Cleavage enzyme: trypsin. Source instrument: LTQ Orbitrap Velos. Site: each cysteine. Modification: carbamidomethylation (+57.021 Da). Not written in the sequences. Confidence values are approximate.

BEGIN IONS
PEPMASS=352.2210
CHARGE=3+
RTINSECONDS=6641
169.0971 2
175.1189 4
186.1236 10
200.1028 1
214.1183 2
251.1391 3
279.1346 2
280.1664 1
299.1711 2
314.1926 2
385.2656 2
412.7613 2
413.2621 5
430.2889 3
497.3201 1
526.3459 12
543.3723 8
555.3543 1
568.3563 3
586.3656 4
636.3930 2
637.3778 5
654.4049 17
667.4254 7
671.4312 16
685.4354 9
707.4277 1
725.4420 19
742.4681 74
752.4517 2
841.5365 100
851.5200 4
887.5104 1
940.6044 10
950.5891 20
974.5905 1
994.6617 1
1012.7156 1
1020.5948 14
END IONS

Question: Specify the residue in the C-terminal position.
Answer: It is arginine (R).

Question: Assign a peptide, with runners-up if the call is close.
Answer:
  NVVAQLVRR (99%)

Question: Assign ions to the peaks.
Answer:
841.5365: y7
742.4681: y6
725.4420: y6-17
654.4049: y5-17
671.4312: y5
526.3459: y4-17
186.1236: a2
940.6044: y8
543.3723: y4
413.2621: y3-17
175.1189: y1
430.2889: y3
412.7613: y7-17(2+)
214.1183: b2
299.1711: int(VAQ)
314.1926: y2-17
200.1028: int(AQ)
497.3201: int(QLVR)